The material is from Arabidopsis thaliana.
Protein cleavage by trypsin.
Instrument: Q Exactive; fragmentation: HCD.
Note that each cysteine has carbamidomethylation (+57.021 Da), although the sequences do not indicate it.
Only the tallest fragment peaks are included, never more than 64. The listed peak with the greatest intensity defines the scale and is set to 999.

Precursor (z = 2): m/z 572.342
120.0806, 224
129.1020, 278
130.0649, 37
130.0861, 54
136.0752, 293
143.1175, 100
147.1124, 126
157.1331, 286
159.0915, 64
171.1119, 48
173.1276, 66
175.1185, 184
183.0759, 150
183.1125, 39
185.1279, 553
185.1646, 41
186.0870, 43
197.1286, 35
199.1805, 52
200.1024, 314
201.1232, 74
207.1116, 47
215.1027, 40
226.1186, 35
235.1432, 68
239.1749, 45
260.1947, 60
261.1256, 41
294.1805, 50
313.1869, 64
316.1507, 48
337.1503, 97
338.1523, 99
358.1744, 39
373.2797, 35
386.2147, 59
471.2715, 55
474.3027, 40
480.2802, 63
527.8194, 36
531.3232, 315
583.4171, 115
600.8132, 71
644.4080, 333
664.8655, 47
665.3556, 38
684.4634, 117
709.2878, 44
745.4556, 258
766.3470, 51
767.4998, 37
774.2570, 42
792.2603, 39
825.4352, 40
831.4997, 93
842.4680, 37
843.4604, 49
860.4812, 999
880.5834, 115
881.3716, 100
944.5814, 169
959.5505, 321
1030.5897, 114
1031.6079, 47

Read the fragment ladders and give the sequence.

Precursor (2+) at m/z 572.342: neutral mass 1142.669 Da.

The y series goes from the C-terminus, and its starting value is water plus a proton (19.018):
y1 175.1185: +156.1007 = R
y(n) 474.3027: +299.1842 = a gap, left open
y(n) 531.3232: +57.0205 = G
y(n) 644.4080: +113.0848 = L/I
y(n) 745.4556: +101.0476 = T
y(n) 860.4812: +115.0256 = possibly D
y(n) 959.5505: +99.0693 = V
y(n) 1030.5897: +71.0392 = A
Step from the last y ion to MH+: 113.09 = L/I

Putting the steps together: LAV<115.0256>TLG<299.1842>R. This is not a full sequence. L is written for L/I.

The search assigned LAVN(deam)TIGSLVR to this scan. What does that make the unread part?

115.0256 Da is N(deam), whose residues add up to 115.027.
299.1842 Da is SLV, whose residues add up to 299.185.
Peptide mass: 1142.666 Da (calculated).

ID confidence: high
Matched peaks:
143.12	internal AV-CO
157.13	a2
171.11	internal AV
173.13	internal SL-CO
175.12	y1
183.11	internal SL-H2O
185.13	b2
201.12	internal SL
215.10	internal VN(deam)
316.15	internal VN(deam)T
471.27	y9-H2O^2
474.30	y4
480.28	y9^2
531.32	y5
644.41	y6
745.46	y7
842.47	y8-H2O
843.46	y8-NH3
860.48	y8
959.55	y9
1030.59	y10